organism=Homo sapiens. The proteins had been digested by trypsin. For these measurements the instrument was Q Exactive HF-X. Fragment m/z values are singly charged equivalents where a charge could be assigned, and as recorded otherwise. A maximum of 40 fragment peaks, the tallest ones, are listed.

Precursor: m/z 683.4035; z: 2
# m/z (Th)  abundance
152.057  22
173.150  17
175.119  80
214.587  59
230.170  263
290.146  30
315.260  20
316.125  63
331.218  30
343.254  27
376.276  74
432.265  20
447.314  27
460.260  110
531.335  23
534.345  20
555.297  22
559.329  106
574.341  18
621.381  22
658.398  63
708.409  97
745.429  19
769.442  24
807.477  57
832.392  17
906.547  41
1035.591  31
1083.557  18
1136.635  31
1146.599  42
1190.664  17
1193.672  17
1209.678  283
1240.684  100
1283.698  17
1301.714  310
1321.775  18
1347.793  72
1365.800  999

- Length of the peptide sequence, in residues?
  Length: 9 residues.

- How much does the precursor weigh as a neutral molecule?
  By the relation M = (m/z − 1.00728) × 2, M is 1364.792 Da.

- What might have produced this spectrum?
  [TMT6plex]-TEVVSSSAK[TMT6plex]
Confidence: 99%

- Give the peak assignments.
  y1 = 376.276, y2 = 447.314, y3 = 534.345, y4 = 621.381, y5 = 708.409, y6 = 807.477, y7 = 906.547, y8 = 1035.591, b1 = 331.218, b2 = 460.260, b3 = 559.329, b4 = 658.398, b5 = 745.429, a2 = 432.265, a3 = 531.335, parent = 1365.800, tag ion = 230.170